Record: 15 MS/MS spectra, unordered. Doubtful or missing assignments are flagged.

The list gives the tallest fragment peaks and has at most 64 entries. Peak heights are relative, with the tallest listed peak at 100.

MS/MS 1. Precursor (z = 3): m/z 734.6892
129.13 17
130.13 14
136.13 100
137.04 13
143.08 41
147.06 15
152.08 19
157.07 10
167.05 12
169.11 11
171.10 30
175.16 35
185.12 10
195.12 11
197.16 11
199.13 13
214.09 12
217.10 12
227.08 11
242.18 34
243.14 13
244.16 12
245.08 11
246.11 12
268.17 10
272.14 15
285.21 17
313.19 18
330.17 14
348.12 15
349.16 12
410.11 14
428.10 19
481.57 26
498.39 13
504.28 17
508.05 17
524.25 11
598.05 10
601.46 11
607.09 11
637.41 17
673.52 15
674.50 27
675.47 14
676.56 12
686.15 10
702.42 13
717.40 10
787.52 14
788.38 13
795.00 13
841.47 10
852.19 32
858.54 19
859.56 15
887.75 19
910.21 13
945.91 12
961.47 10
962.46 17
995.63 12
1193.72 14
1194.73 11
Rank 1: AVAAAGGGEGTS(ph)PTHALGILTDR
ID confidence: moderate
Alternatives: AVAAAGGGEGTSPT(ph)HALGILTDR (very weak); AVAAAGGGEGT(ph)SPTHALGILTDR (very weak)
Source protein: Protein phosphatase 1 regulatory subunit 3F (Ppp1r3f, Q9JIG4) | Precursor neutral mass: 2201.046 Da
Labelled peaks, taking the likeliest candidate: 175.16 is y1, 504.28 is y4, 674.50 is y6, 787.52 is y7, 858.54 is y8, 995.63 is y9, 1193.72 is y11, 910.21 is y18^2, 171.10 is b2, 242.18 is b3, 313.19 is b4, 272.14 is y2-18, 143.08 is a2, 214.09 is a3, 285.21 is a4, 498.39 is b7 or y9^2, 702.42 is p-98^3, 675.47 is y6 13C, 1194.73 is y11 13C

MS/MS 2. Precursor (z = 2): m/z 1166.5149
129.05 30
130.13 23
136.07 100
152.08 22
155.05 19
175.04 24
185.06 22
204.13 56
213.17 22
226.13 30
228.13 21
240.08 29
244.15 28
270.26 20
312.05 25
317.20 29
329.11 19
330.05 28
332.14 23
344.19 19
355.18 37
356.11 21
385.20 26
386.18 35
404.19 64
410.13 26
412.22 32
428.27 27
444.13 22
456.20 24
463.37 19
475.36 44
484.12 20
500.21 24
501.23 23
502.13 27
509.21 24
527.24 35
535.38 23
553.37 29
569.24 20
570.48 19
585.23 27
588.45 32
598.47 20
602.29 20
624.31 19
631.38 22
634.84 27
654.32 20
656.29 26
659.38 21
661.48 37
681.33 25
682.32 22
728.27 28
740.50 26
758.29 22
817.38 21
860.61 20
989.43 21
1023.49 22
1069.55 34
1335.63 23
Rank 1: no peptide assigned
Precursor neutral mass: 2331.015 Da

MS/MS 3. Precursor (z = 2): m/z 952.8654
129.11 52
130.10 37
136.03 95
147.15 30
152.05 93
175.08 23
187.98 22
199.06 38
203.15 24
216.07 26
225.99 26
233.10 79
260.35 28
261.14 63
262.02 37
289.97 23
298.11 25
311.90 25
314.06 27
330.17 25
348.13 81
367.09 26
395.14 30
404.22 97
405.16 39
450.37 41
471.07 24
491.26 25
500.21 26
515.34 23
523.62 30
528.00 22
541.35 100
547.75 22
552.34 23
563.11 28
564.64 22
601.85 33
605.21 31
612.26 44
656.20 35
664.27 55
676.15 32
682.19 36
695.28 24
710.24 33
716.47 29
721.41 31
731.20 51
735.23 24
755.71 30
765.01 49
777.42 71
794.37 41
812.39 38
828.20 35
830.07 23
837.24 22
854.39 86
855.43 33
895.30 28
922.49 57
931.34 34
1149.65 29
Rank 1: MESDSDSDKSS(ph)DHSGLK
ID confidence: weak
Alternatives: MESDSDSDKS(ph)SDHSGLK (very weak); MESDS(ph)DSDKSSDHSGLK (very weak); MES(ph)DSDSDKSSDHSGLK (very weak)
Source protein: Hepatoma-derived growth factor-related protein 2 (Hdgfl2, Q3UMU9) | Precursor neutral mass: 1903.716 Da
Labelled peaks, taking the likeliest candidate: 147.15 is y1, 260.35 is y2, 404.22 is y4, 541.35 is y5, 656.20 is y6, 261.14 is b2, 348.13 is b3, 129.11 is y1-18, 812.39 is y8-98, 330.17 is b3-18, 735.23 is b7-17, 233.10 is a2

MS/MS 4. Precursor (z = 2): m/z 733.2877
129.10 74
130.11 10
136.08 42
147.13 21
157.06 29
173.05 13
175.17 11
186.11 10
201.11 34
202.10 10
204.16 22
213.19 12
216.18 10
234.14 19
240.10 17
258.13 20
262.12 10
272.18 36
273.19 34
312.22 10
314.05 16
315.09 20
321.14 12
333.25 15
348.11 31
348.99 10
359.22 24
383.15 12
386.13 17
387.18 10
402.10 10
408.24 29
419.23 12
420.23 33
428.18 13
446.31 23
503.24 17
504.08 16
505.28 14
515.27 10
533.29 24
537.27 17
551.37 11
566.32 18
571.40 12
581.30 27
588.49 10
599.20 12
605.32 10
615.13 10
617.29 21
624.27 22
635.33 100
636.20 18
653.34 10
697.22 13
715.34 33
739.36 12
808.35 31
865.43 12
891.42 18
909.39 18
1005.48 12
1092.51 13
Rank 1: GVTSNTS(ph)DSESSSK
ID confidence: weak
Alternatives: GVTSNT(ph)SDSESSSK (very weak); GVT(ph)SNTSDSESSSK (very weak)
Source protein: Disks large homolog 3 (Dlg3, P70175) | Precursor neutral mass: 1464.561 Da
Labelled peaks, taking the likeliest candidate: 147.13 is y1, 234.14 is y2, 321.14 is y3, 408.24 is y4, 537.27 is y5, 624.27 is y6, 739.36 is y7, 157.06 is b2, 258.13 is b3, 808.35 is y8-98, 909.39 is y9-98, 240.10 is b3-18, 129.10 is a2

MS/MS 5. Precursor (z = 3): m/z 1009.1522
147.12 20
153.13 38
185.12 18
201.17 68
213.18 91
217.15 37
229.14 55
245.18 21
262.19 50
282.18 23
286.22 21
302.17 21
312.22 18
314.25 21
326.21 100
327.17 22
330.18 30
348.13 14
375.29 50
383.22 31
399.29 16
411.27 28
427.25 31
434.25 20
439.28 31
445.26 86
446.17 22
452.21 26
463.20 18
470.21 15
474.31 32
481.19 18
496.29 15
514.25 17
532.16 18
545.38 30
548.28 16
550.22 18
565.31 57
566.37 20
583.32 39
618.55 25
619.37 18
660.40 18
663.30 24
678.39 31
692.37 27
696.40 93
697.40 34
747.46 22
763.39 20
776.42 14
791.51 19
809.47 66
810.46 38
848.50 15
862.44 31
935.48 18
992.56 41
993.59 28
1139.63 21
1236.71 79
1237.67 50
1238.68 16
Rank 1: S(ph)PDTSLLLPDLLPMTDPFGSTSDAVIDK
ID confidence: weak
Alternatives: SPDT(ph)SLLLPDLLPMTDPFGSTSDAVIDK (very weak); SPDTS(ph)LLLPDLLPMTDPFGSTSDAVIDK (very weak)
Source protein: AP2-associated protein kinase 1 (Aak1, Q3UHJ0) | Precursor neutral mass: 3024.435 Da
Labelled peaks, taking the likeliest candidate: 147.12 is y1, 262.19 is y2, 375.29 is y3, 474.31 is y4, 545.38 is y5, 660.40 is y6, 747.46 is y7, 848.50 is y8, 935.48 is y9, 992.56 is y10, 1139.63 is y11, 1236.71 is y12, 481.19 is b4, 245.18 is y2-17, 282.18 is b3-98, 383.22 is b4-98, 463.20 is b4-18, 470.21 is b5-98, 550.22 is b5-18, 583.32 is b6-98, 663.30 is b6-18, 696.40 is b7-98, 776.42 is b7-18, 809.47 is b8-98, 697.40 is b7-98 13C, 810.46 is b8-98 13C, 993.59 is y10 13C, 1237.67 is y12 13C

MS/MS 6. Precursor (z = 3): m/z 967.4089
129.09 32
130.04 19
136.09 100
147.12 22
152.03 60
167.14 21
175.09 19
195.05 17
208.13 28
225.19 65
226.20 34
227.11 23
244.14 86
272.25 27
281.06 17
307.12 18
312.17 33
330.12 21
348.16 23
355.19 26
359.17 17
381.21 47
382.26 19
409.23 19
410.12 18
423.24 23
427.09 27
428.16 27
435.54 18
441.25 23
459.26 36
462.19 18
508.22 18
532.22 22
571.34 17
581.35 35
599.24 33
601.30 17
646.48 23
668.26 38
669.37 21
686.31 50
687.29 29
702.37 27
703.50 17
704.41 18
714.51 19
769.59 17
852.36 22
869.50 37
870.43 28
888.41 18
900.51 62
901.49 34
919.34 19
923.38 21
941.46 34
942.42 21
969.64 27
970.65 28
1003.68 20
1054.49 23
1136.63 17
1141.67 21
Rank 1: SHSESASPSALSSS(ph)PNNLS(ph)PTGWSQPK
ID confidence: moderate
Alternatives: SHSESASPSALSS(ph)SPNNLS(ph)PTGWSQPK (very weak)
Source protein: RAF proto-oncogene serine/threonine-protein kinase (Raf1, Q99N57) | Precursor neutral mass: 2899.205 Da
Labelled peaks, taking the likeliest candidate: 147.12 is y1, 244.14 is y2, 459.26 is y4, 702.37 is y6, 900.51 is y8, 225.19 is b2, 312.17 is b3, 441.25 is b4, 599.24 is b6, 686.31 is b7, 941.46 is b10, 1054.49 is b11, 1141.67 is b12, 129.09 is y1-18, 355.19 is y3-17, 704.41 is y13-98^2, 423.24 is b4-18, 668.26 is b7-18, 923.38 is b10-18, 571.34 is b12^2 or a6, 669.37 is b7-18 13C, 687.29 is b7 13C, 901.49 is y8 13C, 942.42 is b10 13C

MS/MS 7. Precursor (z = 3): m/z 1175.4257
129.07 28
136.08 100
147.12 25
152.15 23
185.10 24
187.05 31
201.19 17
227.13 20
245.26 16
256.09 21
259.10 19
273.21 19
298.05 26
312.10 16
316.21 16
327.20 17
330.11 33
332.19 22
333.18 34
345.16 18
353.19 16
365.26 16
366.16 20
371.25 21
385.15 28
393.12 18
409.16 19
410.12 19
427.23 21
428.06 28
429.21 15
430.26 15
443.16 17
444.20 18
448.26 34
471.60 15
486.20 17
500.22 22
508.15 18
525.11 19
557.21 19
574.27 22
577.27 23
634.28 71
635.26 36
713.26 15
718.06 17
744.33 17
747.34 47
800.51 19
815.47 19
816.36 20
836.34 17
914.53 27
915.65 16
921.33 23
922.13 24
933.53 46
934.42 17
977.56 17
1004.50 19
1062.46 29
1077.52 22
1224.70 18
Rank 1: no peptide assigned
Precursor neutral mass: 3523.255 Da

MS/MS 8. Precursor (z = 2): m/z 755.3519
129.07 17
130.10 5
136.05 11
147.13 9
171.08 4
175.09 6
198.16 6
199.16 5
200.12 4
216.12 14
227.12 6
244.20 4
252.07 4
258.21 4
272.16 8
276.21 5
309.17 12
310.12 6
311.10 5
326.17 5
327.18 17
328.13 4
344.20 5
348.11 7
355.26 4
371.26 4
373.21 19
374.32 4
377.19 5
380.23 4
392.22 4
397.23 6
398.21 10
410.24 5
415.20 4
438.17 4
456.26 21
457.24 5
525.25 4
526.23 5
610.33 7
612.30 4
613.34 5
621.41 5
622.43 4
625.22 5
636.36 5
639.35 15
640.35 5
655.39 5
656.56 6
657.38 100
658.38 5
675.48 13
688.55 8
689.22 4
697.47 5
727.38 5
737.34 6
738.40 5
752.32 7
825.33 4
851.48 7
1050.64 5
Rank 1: QSQAQSKPTT(ph)PEK
ID confidence: moderate
Alternatives: QSQAQSKPT(ph)TPEK (very weak)
Source protein: Brefeldin A-inhibited guanine nucleotide-exchange protein 2 (Arfgef2, A2A5R2) | Precursor neutral mass: 1508.689 Da
Labelled peaks, taking the likeliest candidate: 147.13 is y1, 276.21 is y2, 373.21 is y3, 655.39 is y5, 752.32 is y6, 216.12 is b2, 344.20 is b3, 415.20 is b4, 129.07 is y1-18, 258.21 is y2-18, 355.26 is y3-18, 456.26 is y4-98, 198.16 is b2-18, 326.17 is b3-18, 327.18 is b3-17, 397.23 is b4-18, 398.21 is b4-17, 525.25 is b5-18, 526.23 is b5-17, 612.30 is b6-18, 613.34 is b6-17, 374.32 is y3 13C, 457.24 is y4-98 13C

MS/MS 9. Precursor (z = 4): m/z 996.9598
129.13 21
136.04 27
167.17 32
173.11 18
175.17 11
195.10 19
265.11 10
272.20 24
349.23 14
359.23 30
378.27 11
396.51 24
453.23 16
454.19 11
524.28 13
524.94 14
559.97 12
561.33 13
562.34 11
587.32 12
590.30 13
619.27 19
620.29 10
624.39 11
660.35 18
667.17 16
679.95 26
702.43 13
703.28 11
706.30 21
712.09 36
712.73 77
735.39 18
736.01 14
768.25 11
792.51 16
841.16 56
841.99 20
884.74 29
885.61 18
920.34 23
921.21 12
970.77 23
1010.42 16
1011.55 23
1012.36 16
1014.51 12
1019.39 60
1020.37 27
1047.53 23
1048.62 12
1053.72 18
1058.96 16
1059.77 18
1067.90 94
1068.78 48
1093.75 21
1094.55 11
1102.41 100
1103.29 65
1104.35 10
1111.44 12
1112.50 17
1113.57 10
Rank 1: IAKT(ph)PS(ph)PPEEPS(ph)PLPS(ph)PTASPNHTLAPASPAPVRPR
ID confidence: moderate
Alternatives: IAKT(ph)PS(ph)PPEEPS(ph)PLPSPTAS(ph)PNHTLAPASPAPVRPR (very weak); IAKT(ph)PS(ph)PPEEPS(ph)PLPSPT(ph)ASPNHTLAPASPAPVRPR (very weak)
Source protein: Amphiphysin (Amph, Q7TQF7) | Precursor neutral mass: 3983.810 Da
Labelled peaks, taking the likeliest candidate: 175.17 is y1, 272.20 is y2, 624.39 is y5, 792.51 is y7, 1047.53 is y10, 524.28 is y10^2, 559.97 is y11^2, 667.17 is y13^2, 841.16 is y16^2, 970.77 is y19^2, 1019.39 is y20^2, 679.95 is y20^3, 1053.72 is y21-98^2, 167.17 is b2-18, 660.35 is b6-98, 1112.50 is b10-98, 1102.41 is y21^2 or y22-98^2, 1048.62 is y10 13C, 1113.57 is b10-98 13C

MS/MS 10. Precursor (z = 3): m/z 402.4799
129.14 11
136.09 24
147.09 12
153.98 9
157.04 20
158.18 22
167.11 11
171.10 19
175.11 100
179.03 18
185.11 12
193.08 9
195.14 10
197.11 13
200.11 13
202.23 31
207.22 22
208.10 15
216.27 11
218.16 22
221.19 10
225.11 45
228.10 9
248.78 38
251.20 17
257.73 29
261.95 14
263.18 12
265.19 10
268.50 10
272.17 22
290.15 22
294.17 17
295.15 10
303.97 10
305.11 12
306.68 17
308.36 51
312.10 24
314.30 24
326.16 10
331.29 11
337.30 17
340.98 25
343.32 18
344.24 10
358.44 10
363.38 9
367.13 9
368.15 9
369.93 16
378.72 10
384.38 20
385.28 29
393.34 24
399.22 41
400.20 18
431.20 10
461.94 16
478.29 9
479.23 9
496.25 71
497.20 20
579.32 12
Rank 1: SHS(ph)HT(ph)PSHR
ID confidence: moderate
Alternatives: S(ph)HSHT(ph)PSHR (very weak)
Source protein: Serine/arginine repetitive matrix protein 2 (Srrm2, Q8BTI8) | Precursor neutral mass: 1204.418 Da
Labelled peaks, taking the likeliest candidate: 175.11 is y1, 312.10 is y2, 399.22 is y3, 496.25 is y4, 248.78 is y4^2, 225.11 is b2, 265.19 is b4^2, 579.32 is y5-98, 431.20 is b4-98, 216.27 is b4-98^2, 197.11 is a2, 294.17 is y2-18 or b3-98, 497.20 is y4 13C

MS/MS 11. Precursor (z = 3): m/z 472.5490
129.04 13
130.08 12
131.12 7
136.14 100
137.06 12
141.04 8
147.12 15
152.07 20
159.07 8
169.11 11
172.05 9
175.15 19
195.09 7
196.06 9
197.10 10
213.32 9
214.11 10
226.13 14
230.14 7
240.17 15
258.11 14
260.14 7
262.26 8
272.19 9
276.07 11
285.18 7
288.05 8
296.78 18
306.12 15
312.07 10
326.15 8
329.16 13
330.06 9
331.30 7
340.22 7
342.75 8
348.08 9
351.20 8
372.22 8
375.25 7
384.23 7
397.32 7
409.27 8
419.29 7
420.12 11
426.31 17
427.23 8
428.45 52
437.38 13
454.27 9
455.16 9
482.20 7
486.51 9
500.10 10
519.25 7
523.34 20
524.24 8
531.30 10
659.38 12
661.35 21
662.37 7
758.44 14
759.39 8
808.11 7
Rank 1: GSSAAAPPSS(ph)PPPGR
ID confidence: strong
Alternatives: GSSAAAPPS(ph)SPPPGR (very weak)
PTMs: phosphorylation on S10 | Elemental formula: C56H91N18O23P | Matched intensity: 14% | Source protein: Serine/threonine-protein kinase 32C (Stk32c, Q8QZV4) | Precursor neutral mass: 1414.625 Da
Labelled peaks, taking the likeliest candidate: 175.15 is y1, 329.16 is y3, 426.31 is y4, 523.34 is y5, 262.26 is y5^2, 486.51 is y9^2, 409.27 is y4-17, 340.22 is y7-98^2, 285.18 is b4-18, 524.24 is y5 13C

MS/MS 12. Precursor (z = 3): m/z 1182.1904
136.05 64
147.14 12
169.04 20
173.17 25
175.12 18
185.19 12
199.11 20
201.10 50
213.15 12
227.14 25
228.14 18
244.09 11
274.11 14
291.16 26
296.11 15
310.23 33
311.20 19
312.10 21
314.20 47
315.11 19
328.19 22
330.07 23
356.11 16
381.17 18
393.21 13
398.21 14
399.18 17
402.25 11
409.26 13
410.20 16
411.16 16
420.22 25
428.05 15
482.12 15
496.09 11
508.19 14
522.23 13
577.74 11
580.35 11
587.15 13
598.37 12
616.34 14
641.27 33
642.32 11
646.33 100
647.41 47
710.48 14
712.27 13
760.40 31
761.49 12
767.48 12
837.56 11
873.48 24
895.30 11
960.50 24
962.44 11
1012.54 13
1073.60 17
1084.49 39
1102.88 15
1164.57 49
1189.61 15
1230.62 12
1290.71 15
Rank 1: not identified
Precursor neutral mass: 3543.549 Da

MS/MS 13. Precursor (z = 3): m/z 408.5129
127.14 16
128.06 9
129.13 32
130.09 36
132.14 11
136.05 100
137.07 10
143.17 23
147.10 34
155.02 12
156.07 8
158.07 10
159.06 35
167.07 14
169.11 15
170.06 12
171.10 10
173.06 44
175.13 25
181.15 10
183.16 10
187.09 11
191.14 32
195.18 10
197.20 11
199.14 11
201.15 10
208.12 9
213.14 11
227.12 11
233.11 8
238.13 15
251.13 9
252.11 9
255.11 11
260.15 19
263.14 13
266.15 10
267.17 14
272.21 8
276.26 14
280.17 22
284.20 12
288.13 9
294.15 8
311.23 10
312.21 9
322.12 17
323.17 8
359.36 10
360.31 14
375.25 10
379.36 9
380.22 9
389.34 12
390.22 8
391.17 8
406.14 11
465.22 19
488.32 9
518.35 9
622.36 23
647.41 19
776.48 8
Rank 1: YWGPAS(ph)PTHK
ID confidence: strong
Alternatives: YWGPASPT(ph)HK (very weak)
PTMs: phosphorylation on S6 | Elemental formula: C54H75N14O17P | Matched intensity: 29% | Source protein: Epidermal growth factor receptor kinase substrate 8-like protein 2 (Eps8l2, Q99K30) | Precursor neutral mass: 1222.517 Da
Labelled peaks, taking the likeliest candidate: 147.10 is y1, 284.20 is y2, 288.13 is b5^2, 129.13 is y1-18, 130.09 is y1-17, 266.15 is y2-18, 776.48 is y8-98, 322.12 is a2, 136.05 is immonium Y, 159.06 is immonium W

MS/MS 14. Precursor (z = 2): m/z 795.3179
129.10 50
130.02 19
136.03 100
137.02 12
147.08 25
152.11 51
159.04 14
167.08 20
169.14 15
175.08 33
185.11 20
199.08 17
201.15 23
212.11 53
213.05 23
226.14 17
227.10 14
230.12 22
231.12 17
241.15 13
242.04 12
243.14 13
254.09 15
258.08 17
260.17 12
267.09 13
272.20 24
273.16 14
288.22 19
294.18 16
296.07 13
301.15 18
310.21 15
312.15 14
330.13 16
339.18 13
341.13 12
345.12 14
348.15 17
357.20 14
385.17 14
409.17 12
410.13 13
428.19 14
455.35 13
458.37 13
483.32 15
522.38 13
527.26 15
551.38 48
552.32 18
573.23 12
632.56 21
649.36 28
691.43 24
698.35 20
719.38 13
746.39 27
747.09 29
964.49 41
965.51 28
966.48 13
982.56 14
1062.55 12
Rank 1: ASAAEGSEAS(ph)PPS(ph)LR
ID confidence: moderate
Alternatives: ASAAEGS(ph)EASPPS(ph)LR (very weak)
Source protein: Kelch repeat and BTB domain-containing protein 11 (Kbtbd11, Q8BNW9) | Precursor neutral mass: 1588.621 Da
Labelled peaks, taking the likeliest candidate: 175.08 is y1, 288.22 is y2, 455.35 is y3, 649.36 is y5, 159.04 is b2, 230.12 is b3, 301.15 is b4, 357.20 is y3-98, 551.38 is y5-98, 1062.55 is y10-98, 212.11 is b3-18

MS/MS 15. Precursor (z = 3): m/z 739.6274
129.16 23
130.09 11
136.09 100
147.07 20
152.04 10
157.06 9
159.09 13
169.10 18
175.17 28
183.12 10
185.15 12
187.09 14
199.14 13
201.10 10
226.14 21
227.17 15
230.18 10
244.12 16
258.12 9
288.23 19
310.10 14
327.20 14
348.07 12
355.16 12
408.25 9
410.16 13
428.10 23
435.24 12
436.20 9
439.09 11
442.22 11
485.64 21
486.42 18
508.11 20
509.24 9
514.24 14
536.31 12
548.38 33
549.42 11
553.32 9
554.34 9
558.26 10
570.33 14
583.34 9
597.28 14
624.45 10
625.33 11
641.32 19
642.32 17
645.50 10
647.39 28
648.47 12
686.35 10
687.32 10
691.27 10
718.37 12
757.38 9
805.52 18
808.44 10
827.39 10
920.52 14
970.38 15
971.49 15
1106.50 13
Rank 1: S(ph)EQDQAENEGEDSAVLMER
ID confidence: very strong
PTMs: phosphorylation on S1 | Elemental formula: C83H134N25O42PS | Matched intensity: 26% | Source protein: Eukaryotic translation initiation factor 3 subunit C (Eif3c, Q8R1B4) | Precursor neutral mass: 2215.860 Da
Labelled peaks: 175.17 is y1, 435.24 is y3, 548.38 is y4, 647.39 is y5, 718.37 is y6, 805.52 is y7, 920.52 is y8, 1106.50 is y10, 199.14 is b2-98, 327.20 is b3-98, 442.22 is b4-98, 570.33 is b5-98, 641.32 is b6-98, 549.42 is y4 13C, 648.47 is y5 13C

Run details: The sample analysed here came from Mus musculus. Measured on Orbitrap Fusion Lumos. Fragment m/z values are accurate only to about 0.5.